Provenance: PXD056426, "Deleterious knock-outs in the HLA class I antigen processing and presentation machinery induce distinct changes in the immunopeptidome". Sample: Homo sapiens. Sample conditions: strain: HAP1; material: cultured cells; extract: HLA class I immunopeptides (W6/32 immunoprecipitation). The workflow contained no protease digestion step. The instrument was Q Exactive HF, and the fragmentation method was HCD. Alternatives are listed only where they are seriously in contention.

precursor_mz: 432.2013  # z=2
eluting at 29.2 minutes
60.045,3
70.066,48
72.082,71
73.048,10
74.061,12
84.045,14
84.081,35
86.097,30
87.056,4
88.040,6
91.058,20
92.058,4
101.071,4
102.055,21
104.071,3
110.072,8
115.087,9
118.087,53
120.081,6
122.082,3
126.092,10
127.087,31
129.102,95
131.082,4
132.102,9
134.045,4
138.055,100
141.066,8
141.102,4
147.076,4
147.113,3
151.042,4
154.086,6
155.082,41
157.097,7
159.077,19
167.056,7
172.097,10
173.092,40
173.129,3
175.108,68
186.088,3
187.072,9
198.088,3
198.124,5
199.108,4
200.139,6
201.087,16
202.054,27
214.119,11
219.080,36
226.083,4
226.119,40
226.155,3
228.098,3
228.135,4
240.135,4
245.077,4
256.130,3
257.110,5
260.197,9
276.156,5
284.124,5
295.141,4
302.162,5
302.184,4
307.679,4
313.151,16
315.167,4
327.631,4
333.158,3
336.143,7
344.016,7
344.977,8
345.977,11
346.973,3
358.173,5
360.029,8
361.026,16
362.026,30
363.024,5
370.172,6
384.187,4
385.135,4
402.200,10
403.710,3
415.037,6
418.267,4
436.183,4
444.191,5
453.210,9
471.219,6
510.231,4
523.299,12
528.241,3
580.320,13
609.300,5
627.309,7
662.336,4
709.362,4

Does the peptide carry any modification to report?
Yes. Mods: oxidation on M2.

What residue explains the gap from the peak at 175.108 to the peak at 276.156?
The separation is 101.048, consistent with threonine (T) at residue mass 101.048.

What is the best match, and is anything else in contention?
AM[Oxidation]PQSGTGV
Posterior probability: 0.99

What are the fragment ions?
  60.045 immonium S
  70.066 immonium P
  72.082 immonium V
  74.061 immonium T
  84.045 immonium Q-NH3
  101.071 immonium Q
  118.087 y1
  155.082 b2-CH4SO
  157.097 y2-H2O
  175.108 y2
  219.080 b2
  276.156 y3
  295.141 int. PQS-H2O
  313.151 int. PQS
  315.167 y4-H2O
  370.172 int. PQSG
  402.200 y5-H2O
  444.191 b4
  471.219 int. PQSGT
  528.241 int. PQSGTG
  627.309 y7-H2O